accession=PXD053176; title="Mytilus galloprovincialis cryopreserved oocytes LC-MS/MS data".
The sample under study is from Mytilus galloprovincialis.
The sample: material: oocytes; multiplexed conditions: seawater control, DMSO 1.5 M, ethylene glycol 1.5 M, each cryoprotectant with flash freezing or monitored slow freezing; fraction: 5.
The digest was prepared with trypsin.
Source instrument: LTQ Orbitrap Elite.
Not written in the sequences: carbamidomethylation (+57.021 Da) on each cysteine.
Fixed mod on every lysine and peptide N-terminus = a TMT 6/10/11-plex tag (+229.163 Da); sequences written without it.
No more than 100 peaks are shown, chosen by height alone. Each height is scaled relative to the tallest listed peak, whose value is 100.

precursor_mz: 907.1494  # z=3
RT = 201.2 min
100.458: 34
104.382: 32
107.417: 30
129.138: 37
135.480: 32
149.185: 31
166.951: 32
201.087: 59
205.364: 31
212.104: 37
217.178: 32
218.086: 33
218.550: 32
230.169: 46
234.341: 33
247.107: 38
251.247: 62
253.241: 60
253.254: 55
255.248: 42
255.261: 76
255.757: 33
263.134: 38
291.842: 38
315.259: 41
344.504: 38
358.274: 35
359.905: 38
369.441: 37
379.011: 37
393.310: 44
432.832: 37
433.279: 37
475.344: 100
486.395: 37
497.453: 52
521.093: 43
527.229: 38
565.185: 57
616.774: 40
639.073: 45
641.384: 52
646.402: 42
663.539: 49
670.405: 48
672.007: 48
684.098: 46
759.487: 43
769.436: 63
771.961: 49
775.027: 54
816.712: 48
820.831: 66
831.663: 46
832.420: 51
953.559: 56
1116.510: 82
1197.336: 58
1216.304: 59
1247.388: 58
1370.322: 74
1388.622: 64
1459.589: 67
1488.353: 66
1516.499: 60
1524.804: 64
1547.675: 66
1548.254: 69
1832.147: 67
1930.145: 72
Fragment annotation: 475.344 (y_2+ +VK); 759.487 (y_5+ +ANV); 641.384 (b_4+); 769.436 (b_5+ +Q); 953.559 (b_7+ +IA); 315.259 (a_1+); 230.169 (cleaved tag); 129.138 (reporter)
First choice: ISPNQIAEAIDDMGFEANVVK, 90%
Modified residues: only the fixed ones
Molecular formula: C114[13C]8H197N27[15N]2O38S
Species: Mytilus galloprovincialis